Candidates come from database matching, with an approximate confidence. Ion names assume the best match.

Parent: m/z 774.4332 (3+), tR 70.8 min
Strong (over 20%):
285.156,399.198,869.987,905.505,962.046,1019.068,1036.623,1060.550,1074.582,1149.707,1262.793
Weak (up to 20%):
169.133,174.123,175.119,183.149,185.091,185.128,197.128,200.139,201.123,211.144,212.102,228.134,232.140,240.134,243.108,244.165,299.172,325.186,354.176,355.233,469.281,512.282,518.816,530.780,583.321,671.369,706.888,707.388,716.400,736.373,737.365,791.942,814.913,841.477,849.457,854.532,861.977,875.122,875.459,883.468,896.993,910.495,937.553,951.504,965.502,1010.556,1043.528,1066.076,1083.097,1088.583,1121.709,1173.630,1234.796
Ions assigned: 175.12 -> y1 +R, 671.37 -> y11²⁺, 706.89 -> y12²⁺ +A, 791.94 -> y14²⁺ +AV, 841.48 -> y15²⁺ +V, 869.99 -> y16²⁺ +G, 905.51 -> y17²⁺ +A, 962.05 -> y18²⁺ +I, 1019.07 -> y19²⁺ +N, 1083.10 -> y20²⁺ +Q, 285.16 -> b2 +(+57.02)-VQ, 399.20 -> b3 +N, 512.28 -> b4 +I, 583.32 -> b5 +A, 896.99 -> y17-NH3²⁺, 1010.56 -> y19-NH3²⁺, 185.13 -> int IA, 200.14 -> int NI-CO, 201.12 -> int IS, 228.13 -> int NI, 243.11 -> int QN, 299.17 -> int NIA, 707.39 -> y12²⁺+i
Possible peptides:
1. (+57.02)-VQNIAGVAVAHINGFISELRR (probable)
PTMs: carbamidomethylation on the N-terminus
Elemental formula: C102H169N33O29
Calculated monoisotopic mass: 2320.2764 Da
Intensity explained: 55%
Cleavages seen: 10 of 20
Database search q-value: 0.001
Precursor neutral mass: 2320.278 Da
Residues the ladder does not order: A8-V9, H11-R20

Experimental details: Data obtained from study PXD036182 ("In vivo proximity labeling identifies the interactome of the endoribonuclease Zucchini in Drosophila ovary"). This sample is of Drosophila melanogaster origin. Sample details: material: ovary; genotype: transgenic Zucchini-TurboID; treatment: bait: Zucchini-TurboID; extract: streptavidin-enriched biotinylated peptides. Proteolysis: trypsin. Instrument: Orbitrap Eclipse, HCD.